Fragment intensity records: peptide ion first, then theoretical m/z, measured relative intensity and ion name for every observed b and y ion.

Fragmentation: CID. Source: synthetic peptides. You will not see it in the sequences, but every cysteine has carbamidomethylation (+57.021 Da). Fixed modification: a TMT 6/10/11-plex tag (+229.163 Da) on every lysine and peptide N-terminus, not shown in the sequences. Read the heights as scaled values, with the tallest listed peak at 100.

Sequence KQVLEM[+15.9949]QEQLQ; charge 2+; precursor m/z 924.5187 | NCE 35
528.845	7	b5++
587.428	4	b1
666.391	7	b7++
715.487	4	b2
730.913	24	b8++
792.356	2	y6
794.942	100	b9++
814.555	13	b3
851.484	98	b10++
927.639	4	b4
1056.682	16	b5
1203.717	4	b6
1331.776	4	b7
1460.818	7	b8

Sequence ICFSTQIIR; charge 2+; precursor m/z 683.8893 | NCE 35
288.203	4	y2
315.700	4	y5++
343.254	32	b1
359.216	1	y6++
401.287	9	y3
432.751	1	y7++
503.285	28	b2
512.766	3	y8++
529.346	7	y4
630.393	15	y5
650.353	31	b3
717.425	26	y6
737.385	20	b4
838.433	14	b5
864.494	31	y7
966.492	62	b6
1024.524	100	y8
1079.576	53	b7
1192.660	40	b8

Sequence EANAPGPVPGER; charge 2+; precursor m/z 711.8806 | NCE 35
359.213	20	b1
361.183	1	y3
430.250	13	b2
440.238	2	y9++
458.236	46	y4
544.293	46	b3
615.330	80	b4
654.357	9	y6
769.404	12	b6
808.431	100	y8
866.457	4	b7
879.468	27	y9
965.525	79	b8
993.511	21	y10
1064.548	41	y11
1119.600	2	b10
1248.642	22	b11

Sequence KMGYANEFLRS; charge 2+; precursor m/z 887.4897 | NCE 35
375.235	1	y3
418.717	1	y7++
500.248	2	y8++
505.299	3	b5++
522.303	17	y4
528.759	2	y9++
562.320	6	b6++
587.428	30	b1
626.842	37	b7++
651.346	4	y5
700.376	46	b8++
718.469	11	b2
756.918	38	b9++
765.389	9	y6
775.490	7	b3
834.968	100	b10++
836.426	36	y7
938.553	8	b4
999.489	4	y8
1009.591	6	b5
1056.511	14	y9
1123.633	9	b6
1187.551	27	y10
1252.676	21	b7
1399.744	3	b8
1512.828	6	b9

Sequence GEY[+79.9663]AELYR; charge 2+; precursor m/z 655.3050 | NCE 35
287.192	7	b1
338.182	28	y2
416.234	23	b2
451.266	67	y3
580.309	5	y4
659.264	4	b3
730.301	13	b4
859.344	100	b5
894.376	17	y6
972.428	77	b6
1023.418	3	y7
1135.491	48	b7

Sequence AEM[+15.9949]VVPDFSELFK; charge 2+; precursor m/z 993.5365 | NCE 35
301.207	2	b1
376.276	11	y1
430.250	14	b2
523.344	10	y2
557.803	4	y7++
577.285	8	b3
636.428	14	y3
676.354	19	b4
765.471	3	y4
775.422	55	b5
852.503	7	y5
987.502	2	b7
999.571	22	y6
1114.598	2	y7
1134.570	2	b8
1211.651	100	y8
1310.719	24	y9
1350.645	5	b10
1409.788	5	y10
1463.729	6	b11
1556.823	4	y11
1610.797	7	b12
1685.866	1	y12

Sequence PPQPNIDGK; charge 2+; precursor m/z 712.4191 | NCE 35
327.223	1	b1
376.276	4	y1
433.297	100	y2
548.324	9	y3
549.311	2	y8++
552.334	29	b3
661.408	4	y4
763.430	6	b5
775.451	2	y5
872.504	47	y6
876.514	5	b6
991.541	100	b7
1000.562	1	y7
1048.562	3	b8
1097.615	28	y8

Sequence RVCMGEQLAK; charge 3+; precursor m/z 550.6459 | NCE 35
193.639	1	b1++
280.702	1	y3++
323.189	3	b3++
344.731	5	y4++
376.276	53	y1
386.271	5	b1
388.709	3	b4++
409.253	3	y5++
417.220	14	b5++
447.313	100	y2
481.741	95	b6++
485.340	10	b2
503.284	7	y7++
560.397	38	y3
583.299	1	y8++
602.312	62	b8++
632.833	1	y9++
637.831	33	b9++
645.370	7	b3
688.456	23	y4
776.411	4	b4
817.498	5	y5
833.432	8	b5
874.520	4	y6
962.475	12	b6
1005.560	1	y7
1090.533	7	b7
1203.618	1	b8
1274.655	1	b9

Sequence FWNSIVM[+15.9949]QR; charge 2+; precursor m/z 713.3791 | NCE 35
303.178	6	y2
331.686	2	y5++
375.202	5	y6++
377.239	78	b1
432.224	1	y7++
450.213	13	y3
549.281	23	y4
563.318	48	b2
662.365	13	y5
677.361	38	b3
749.397	30	y6
764.393	21	b4
863.440	29	y7
877.477	62	b5
976.545	100	b6
1049.520	72	y8
1123.581	24	b7
1251.639	22	b8

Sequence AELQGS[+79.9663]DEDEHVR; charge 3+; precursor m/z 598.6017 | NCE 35
175.119	34	y1
206.127	10	y3++
270.648	10	y4++
274.187	33	y2
301.207	11	b1
328.162	32	y5++
392.683	26	y6++
411.246	35	y3
430.250	50	b2
450.196	37	y7++
533.695	25	y8++
540.289	77	y4
543.334	96	b3
562.206	45	y9++
626.236	13	y10++
655.316	52	y5
671.393	100	b4
682.778	21	y11++
728.414	23	b5
747.299	14	y12++
760.809	53	b11++
784.358	42	y6
810.343	40	b12++
895.412	5	b6
899.385	8	y7
1010.439	8	b7
1066.384	3	y8
1123.405	7	y9
1139.482	6	b8
1254.509	2	b9

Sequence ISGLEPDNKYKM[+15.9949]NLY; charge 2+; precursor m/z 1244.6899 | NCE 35
430.286	9	b2
487.308	9	b3
600.392	24	b4
706.911	10	b9++
717.415	1	y7++
729.434	72	b5
774.436	22	y8++
788.443	6	b10++
826.487	8	b6
831.950	8	y9++
880.476	12	y10++
913.501	7	y5
941.514	100	b7
944.998	7	y11++
967.072	47	b11++
1030.050	4	y13++
1040.589	10	b12++
1055.557	12	b8
1073.566	15	y14++
1076.565	7	y6
1097.611	28	b13++
1154.153	41	b14++
1412.815	13	b9
1547.866	34	y8
1575.878	2	b10
1759.945	25	y10
1888.988	4	y11